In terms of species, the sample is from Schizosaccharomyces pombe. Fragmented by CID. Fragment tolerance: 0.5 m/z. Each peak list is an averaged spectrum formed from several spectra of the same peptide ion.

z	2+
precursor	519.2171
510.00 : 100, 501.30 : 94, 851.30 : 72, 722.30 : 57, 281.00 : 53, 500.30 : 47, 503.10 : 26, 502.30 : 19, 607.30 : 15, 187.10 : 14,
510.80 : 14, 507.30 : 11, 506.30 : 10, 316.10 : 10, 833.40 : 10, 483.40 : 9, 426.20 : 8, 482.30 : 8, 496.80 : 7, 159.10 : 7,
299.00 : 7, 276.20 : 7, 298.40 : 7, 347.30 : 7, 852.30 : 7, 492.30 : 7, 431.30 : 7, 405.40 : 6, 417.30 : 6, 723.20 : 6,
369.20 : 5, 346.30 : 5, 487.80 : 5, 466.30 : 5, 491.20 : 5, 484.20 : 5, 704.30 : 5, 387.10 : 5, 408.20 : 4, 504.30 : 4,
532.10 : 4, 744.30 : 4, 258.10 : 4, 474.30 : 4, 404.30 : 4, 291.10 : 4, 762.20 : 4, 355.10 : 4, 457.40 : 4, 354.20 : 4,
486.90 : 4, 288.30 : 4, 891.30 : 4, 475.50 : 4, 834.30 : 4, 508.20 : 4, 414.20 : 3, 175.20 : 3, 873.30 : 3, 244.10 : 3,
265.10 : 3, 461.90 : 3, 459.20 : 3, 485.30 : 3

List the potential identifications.
DAEDTTEEK 0.99

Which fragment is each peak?
159.10 -> a2, 187.10 -> b2, 276.20 -> y2, 316.10 -> b3, 426.20 -> y7²⁺, 506.30 -> y4, 510.00 -> precursor-H2O²⁺, 532.10 -> b5, 607.30 -> y5, 704.30 -> y6-H2O, 722.30 -> y6, 723.20 -> y6+i, 744.30 -> b7-H2O, 762.20 -> b7, 833.40 -> y7-H2O, 851.30 -> y7, 852.30 -> y7+i, 873.30 -> b8-H2O, 891.30 -> b8

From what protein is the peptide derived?
Hsp90 co-chaperone Cdc37 (cdc37, O94740), residues 120 to 128.

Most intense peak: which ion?
m/z 510.00 is identified as precursor-H2O²⁺, representing the whole peptide after loss of water.